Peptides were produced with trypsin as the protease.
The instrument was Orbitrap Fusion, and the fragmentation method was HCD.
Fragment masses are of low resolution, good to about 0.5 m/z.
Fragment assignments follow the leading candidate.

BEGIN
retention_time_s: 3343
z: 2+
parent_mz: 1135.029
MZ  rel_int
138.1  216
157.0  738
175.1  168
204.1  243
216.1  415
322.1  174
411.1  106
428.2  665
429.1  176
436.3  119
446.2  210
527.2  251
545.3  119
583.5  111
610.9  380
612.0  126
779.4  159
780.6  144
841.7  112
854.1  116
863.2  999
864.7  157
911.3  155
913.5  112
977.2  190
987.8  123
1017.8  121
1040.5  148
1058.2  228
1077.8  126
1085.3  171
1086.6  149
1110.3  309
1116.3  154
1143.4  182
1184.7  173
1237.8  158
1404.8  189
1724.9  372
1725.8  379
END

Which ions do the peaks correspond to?
y(1) +R: 175.1
y(2) +F: 322.1
y(3) +N: 436.3
y(6) +PVF: 779.4
y(9) +SSS: 1040.5
y(11) +SG: 1184.7
y(16): 1724.9
y(16)^2+: 863.2
b(2) +NT: 216.1
b(4) +ET: 446.2
b(5) +V: 545.3
y(1)-H2O: 157.0
b(4)-H2O: 428.2
b(5)-H2O: 527.2
y(16) 13C: 1725.8

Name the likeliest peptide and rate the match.
NTETVPSQNNSGSSSPVFNFR (prob. 99%)